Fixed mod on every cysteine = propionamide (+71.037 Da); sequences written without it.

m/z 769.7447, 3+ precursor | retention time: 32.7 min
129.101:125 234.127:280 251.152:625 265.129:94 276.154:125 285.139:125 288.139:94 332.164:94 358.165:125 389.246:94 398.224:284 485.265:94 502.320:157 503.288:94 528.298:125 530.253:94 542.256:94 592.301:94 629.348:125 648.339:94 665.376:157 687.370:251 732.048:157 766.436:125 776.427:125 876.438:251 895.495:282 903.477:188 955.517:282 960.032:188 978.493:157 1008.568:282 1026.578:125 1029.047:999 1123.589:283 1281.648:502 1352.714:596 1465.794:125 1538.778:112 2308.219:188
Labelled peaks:
276.15 y2
389.25 y3
502.32 y4
665.38 y5
766.44 y6
895.50 y7
1008.57 y8
1123.59 y9
1281.65 y11
1352.71 y12
1465.79 y13
955.52 y18++
1029.05 y19++
251.15 b2
398.22 b3
1026.58 b10
903.48 b17++
358.17 int DIE
Interpretation: IHFGTTGKLASADIETYLLEK - 98%
Modifications: none
Elemental formula: C105H167N25O33
Calculated monoisotopic mass: 2306.2158 Da
Error: -1.5 ppm
Matched intensity: 64%
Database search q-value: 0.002
Order taken from the database: I1-H2, G4-K8, S11-A12, E20-K21

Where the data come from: Species of origin: Dicentrarchus labrax. Sample details: run type: pooled QC. The peptides result from digestion with trypsin. Mass spectrometer used: TripleTOF 5600.